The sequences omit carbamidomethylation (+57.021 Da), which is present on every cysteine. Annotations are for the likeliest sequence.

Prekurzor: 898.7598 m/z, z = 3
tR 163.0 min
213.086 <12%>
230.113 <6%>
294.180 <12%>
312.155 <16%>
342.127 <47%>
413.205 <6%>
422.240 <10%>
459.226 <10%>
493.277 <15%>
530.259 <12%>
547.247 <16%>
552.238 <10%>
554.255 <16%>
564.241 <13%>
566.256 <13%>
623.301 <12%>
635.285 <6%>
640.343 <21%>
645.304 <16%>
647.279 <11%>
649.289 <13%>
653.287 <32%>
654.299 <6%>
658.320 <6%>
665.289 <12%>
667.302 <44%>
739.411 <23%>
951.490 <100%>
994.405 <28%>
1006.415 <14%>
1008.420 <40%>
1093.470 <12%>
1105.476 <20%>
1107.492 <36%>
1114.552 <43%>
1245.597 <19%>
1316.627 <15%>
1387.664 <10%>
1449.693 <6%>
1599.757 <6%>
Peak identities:
294.180  y2 +FK
422.240  y3 +Q
493.277  y4 +A
640.343  y5 +F
739.411  y6 +V
951.490  y8 +PD
1114.552  y9 +Y
1245.597  y10 +M
623.301  y10++
1316.627  y11 +A
1387.664  y12 +A
566.256  b5
667.302  b6 +T
1008.420  b9 +PED
1107.492  b10 +V
554.255  b10++
654.299  b12++ +LS
1449.693  b14 +AA
649.289  b6-H2O
645.304  b12-H2O++
213.086  internal-PD
230.113  internal-SAA
312.155  internal-PDV
342.127  internal-PED
459.226  internal-PDVF
530.259  internal-PDVFA
658.320  internal-PDVFAQ
Best candidate: HGE(me)EVTPEDVLSAAMYPDVFAQFK (40%); or HGEE(me)VTPEDVLSAAMYPDVFAQFK (40%); or something unlisted (20%)
These differ only in where the modification sits.
Precursor neutral mass: 2693.258 Da

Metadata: Species: Mus musculus. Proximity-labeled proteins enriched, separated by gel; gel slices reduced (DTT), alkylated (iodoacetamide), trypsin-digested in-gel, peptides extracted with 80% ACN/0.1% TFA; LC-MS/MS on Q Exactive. Proteolysis: trypsin. Instrument used: Q Exactive. Fragmentation used: HCD.